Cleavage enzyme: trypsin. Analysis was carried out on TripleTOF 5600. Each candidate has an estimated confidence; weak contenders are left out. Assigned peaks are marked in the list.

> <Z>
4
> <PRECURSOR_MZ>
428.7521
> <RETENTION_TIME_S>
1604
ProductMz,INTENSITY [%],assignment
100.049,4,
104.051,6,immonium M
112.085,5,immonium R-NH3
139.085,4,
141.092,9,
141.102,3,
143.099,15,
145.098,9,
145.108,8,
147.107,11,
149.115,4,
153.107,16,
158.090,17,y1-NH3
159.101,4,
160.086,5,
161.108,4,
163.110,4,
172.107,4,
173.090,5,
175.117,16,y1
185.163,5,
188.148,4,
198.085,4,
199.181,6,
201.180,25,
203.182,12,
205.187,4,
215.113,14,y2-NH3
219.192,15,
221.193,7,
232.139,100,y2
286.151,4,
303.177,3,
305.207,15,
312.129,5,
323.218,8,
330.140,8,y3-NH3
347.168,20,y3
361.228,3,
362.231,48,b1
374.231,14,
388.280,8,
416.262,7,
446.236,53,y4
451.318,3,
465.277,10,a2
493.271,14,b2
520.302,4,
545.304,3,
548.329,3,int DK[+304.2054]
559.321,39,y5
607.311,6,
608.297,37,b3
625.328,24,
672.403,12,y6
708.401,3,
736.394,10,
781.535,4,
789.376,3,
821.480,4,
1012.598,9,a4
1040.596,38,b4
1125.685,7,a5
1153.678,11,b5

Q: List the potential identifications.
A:
* [+304.2054]-GMDK[+304.2054]LIVDGR, 99%

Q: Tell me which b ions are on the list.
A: b1, b2, b3, b4 and b5.

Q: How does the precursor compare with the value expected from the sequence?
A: That is an error of -6.9 ppm, since the calculated m/z is 428.7551.